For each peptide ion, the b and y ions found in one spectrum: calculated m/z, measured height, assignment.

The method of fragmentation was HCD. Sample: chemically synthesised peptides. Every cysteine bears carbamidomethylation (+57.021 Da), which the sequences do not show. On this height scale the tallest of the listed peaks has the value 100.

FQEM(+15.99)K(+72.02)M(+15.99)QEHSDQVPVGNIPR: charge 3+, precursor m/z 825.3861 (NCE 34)
175.119 -> 17 (y1)
272.172 -> 28 (y2)
276.134 -> 23 (b2)
376.724 -> 12 (y7^2)
385.256 -> 3 (y3)
405.177 -> 7 (b3)
556.320 -> 14 (y5)
655.389 -> 7 (y6)
659.847 -> 3 (y12^2)
690.782 -> 3 (b10^2)
748.295 -> 4 (b11^2)
752.441 -> 100 (y7)
851.510 -> 9 (y8)
861.915 -> 5 (y15^2)
979.568 -> 8 (y9)
1094.595 -> 7 (y10)
1100.012 -> 7 (y18^2)
1181.627 -> 16 (y11)
1318.686 -> 5 (y12)
1447.729 -> 4 (y13)

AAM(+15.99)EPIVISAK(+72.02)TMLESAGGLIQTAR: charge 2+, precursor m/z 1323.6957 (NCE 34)
143.081 -> 4 (b2)
175.119 -> 22 (y1)
246.156 -> 9 (y2)
290.117 -> 38 (b3)
347.204 -> 7 (y3)
419.159 -> 48 (b4)
475.262 -> 27 (y4)
516.212 -> 16 (b5)
588.346 -> 23 (y5)
629.296 -> 31 (b6)
701.430 -> 5 (y6)
728.365 -> 42 (b7)
758.452 -> 10 (y7)
815.473 -> 36 (y8)
841.449 -> 20 (b8)
886.510 -> 22 (y9)
973.543 -> 67 (y10)
999.518 -> 4 (b10)
1102.585 -> 44 (y11)
1215.669 -> 37 (y12)
1346.710 -> 35 (y13)
1447.757 -> 66 (y14)
1647.873 -> 36 (y15)
1718.911 -> 28 (y16)
1805.943 -> 100 (y17)
1919.027 -> 43 (y18)

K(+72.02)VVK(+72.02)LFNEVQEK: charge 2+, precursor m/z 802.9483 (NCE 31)
147.113 -> 10 (y1)
276.155 -> 10 (y2)
300.192 -> 100 (b2)
399.260 -> 54 (b3)
404.214 -> 18 (y3)
487.289 -> 1 (b7^2)
503.282 -> 22 (y4)
599.376 -> 14 (b4)
603.822 -> 1 (y9^2)
632.325 -> 8 (y5)
653.356 -> 1 (y10^2)
712.460 -> 5 (b5)
746.368 -> 18 (y6)
859.529 -> 2 (b6)
893.436 -> 45 (y7)
973.572 -> 1 (b7)
1006.520 -> 56 (y8)
1102.614 -> 2 (b8)
1201.683 -> 1 (b9)
1206.636 -> 38 (y9)
1305.705 -> 48 (y10)
1404.773 -> 4 (y11)

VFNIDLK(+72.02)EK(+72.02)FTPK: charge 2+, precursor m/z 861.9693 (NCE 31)
147.113 -> 23 (y1)
244.166 -> 83 (y2)
247.144 -> 65 (b2)
345.213 -> 46 (y3)
361.187 -> 100 (b3)
411.224 -> 8 (y6^2)
474.271 -> 9 (b4)
492.282 -> 6 (y4)
516.274 -> 2 (b8^2)
567.824 -> 4 (y8^2)
589.298 -> 7 (b5)
625.337 -> 4 (y9^2)
692.398 -> 28 (y5)
702.382 -> 8 (b6)
740.390 -> 1 (b11^2)
821.440 -> 36 (y6)
1021.556 -> 16 (y7)
1134.641 -> 8 (y8)
1231.657 -> 2 (b9)
1249.667 -> 22 (y9)
1362.751 -> 5 (y10)
1476.794 -> 4 (y11)

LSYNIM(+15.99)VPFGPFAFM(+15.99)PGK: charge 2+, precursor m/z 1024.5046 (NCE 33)
147.113 -> 26 (y1)
201.123 -> 31 (b2)
204.134 -> 39 (y2)
301.187 -> 98 (y3)
364.187 -> 11 (b3)
448.222 -> 30 (y4)
478.230 -> 48 (b4)
591.314 -> 20 (b5)
595.291 -> 19 (y5)
606.299 -> 7 (y11^2)
666.328 -> 17 (y6)
738.349 -> 13 (b6)
910.449 -> 17 (y8)
967.471 -> 29 (y9)
1211.592 -> 100 (y11)
1310.660 -> 15 (y12)

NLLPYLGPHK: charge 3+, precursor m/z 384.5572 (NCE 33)
147.113 -> 49 (y1)
228.134 -> 27 (b2)
284.172 -> 43 (y2)
341.218 -> 21 (b3)
381.224 -> 40 (y3)
406.227 -> 76 (y7^2)
438.246 -> 91 (y4)
551.330 -> 98 (y5)
714.393 -> 100 (y6)
811.446 -> 22 (y7)

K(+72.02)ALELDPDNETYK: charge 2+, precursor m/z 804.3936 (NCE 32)
147.113 -> 32 (y1)
272.160 -> 100 (b2)
310.176 -> 7 (y2)
385.245 -> 50 (b3)
411.224 -> 21 (y3)
420.229 -> 5 (b7^2)
514.287 -> 20 (b4)
599.285 -> 10 (b10^2)
612.275 -> 10 (y10^2)
654.309 -> 18 (y5)
704.336 -> 9 (y12^2)
731.341 -> 8 (b12^2)
866.389 -> 86 (y7)
981.416 -> 21 (y8)
1094.500 -> 35 (y9)
1223.543 -> 9 (y10)
1336.627 -> 22 (y11)
1407.664 -> 16 (y12)

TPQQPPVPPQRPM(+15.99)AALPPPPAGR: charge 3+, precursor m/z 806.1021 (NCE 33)
175.119 -> 5 (y1)
199.108 -> 7 (b2)
297.672 -> 2 (y6^2)
327.166 -> 9 (b3)
346.198 -> 6 (y7^2)
455.225 -> 28 (b4)
497.283 -> 2 (y5)
552.278 -> 2 (b5)
594.336 -> 3 (y6)
691.389 -> 14 (y7)
748.399 -> 3 (b7)
786.427 -> 5 (y15^2)
804.473 -> 1 (y8)
834.954 -> 39 (y16^2)
884.488 -> 4 (y17^2)
933.014 -> 25 (y18^2)
946.547 -> 2 (y10)
981.541 -> 100 (y19^2)
1045.570 -> 6 (y20^2)
1109.599 -> 4 (y21^2)
1190.635 -> 2 (y12)

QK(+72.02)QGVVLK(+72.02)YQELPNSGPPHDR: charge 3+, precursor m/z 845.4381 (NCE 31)
175.119 -> 14 (y1)
262.632 -> 1 (y4^2)
290.146 -> 6 (y2)
311.159 -> 8 (y5^2)
329.182 -> 18 (b2)
339.670 -> 2 (y6^2)
356.703 -> 1 (b6^2)
383.186 -> 1 (y7^2)
427.205 -> 2 (y3)
440.207 -> 13 (y8^2)
457.241 -> 6 (b3)
488.733 -> 36 (y9^2)
513.303 -> 12 (b8^2)
514.262 -> 1 (b4)
524.258 -> 6 (y4)
545.275 -> 6 (y10^2)
594.835 -> 1 (b9^2)
613.330 -> 5 (b5)
621.310 -> 24 (y5)
658.864 -> 1 (b10^2)
673.826 -> 2 (y12^2)
678.332 -> 15 (y6)
712.399 -> 9 (b6)
723.385 -> 3 (b11^2)
755.358 -> 4 (y13^2)
765.364 -> 12 (y7)
825.483 -> 12 (b7)
855.416 -> 4 (y14^2)
879.407 -> 9 (y8)
911.958 -> 4 (y15^2)
957.502 -> 1 (b16^2)
961.492 -> 5 (y16^2)
976.460 -> 100 (y9)
1011.026 -> 1 (y17^2)
1025.599 -> 10 (b8)
1039.537 -> 2 (y18^2)
1089.544 -> 17 (y10)
1103.566 -> 4 (y19^2)
1180.598 -> 1 (b20^2)
1188.662 -> 3 (b9)
1218.586 -> 14 (y11)
1316.721 -> 1 (b10)
1346.645 -> 8 (y12)
1445.763 -> 1 (b11)
1509.708 -> 11 (y13)
1558.848 -> 1 (b12)
1709.824 -> 2 (y14)
1822.908 -> 1 (y15)

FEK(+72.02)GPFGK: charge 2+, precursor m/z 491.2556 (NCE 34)
147.113 -> 18 (y1)
204.134 -> 52 (y2)
277.118 -> 19 (b2)
316.158 -> 1 (b5^2)
351.203 -> 12 (y3)
353.200 -> 7 (y6^2)
448.255 -> 51 (y4)
477.234 -> 13 (b3)
505.277 -> 96 (y5)
534.256 -> 5 (b4)
705.393 -> 100 (y6)
834.436 -> 53 (y7)